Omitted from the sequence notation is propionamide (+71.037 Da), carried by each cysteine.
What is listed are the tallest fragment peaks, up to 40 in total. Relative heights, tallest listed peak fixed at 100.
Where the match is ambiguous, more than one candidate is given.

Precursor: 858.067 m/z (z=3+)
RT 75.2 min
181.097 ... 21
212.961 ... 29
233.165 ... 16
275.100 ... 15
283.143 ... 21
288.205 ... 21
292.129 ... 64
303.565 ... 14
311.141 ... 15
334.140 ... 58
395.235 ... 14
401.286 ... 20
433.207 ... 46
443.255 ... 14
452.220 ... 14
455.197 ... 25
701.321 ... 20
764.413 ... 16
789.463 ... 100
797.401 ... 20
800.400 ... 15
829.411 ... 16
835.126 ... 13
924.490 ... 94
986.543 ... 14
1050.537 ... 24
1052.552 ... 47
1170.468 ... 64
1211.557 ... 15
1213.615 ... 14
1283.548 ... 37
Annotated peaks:
b2-NH3 275.100
y2 288.205
b2 292.129
y6++ 395.235
y3 401.286
b3 455.197
b5 701.321
y6 789.463
b6 800.400
y8-CH4SO 986.543
y8 1050.537
y9 1213.615
Sequences that fit:
1. YQYFVVDPM[+15.9949]AEYNM[+15.9949]PQYILR, 90%
Matched intensity: 38%
Cleavages seen: 9 of 19
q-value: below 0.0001
Order taken from the database: Y1-Q2, F4-V5, D7-E11, N13-M14, P15-Y17, L19-R20

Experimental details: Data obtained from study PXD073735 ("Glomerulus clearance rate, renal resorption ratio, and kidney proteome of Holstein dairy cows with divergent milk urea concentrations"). organism=Bos taurus. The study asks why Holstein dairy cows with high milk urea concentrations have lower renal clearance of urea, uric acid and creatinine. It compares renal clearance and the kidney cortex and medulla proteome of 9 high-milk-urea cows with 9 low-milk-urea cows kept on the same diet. The proteins underwent trypsin digestion. MS used: Q Exactive HF.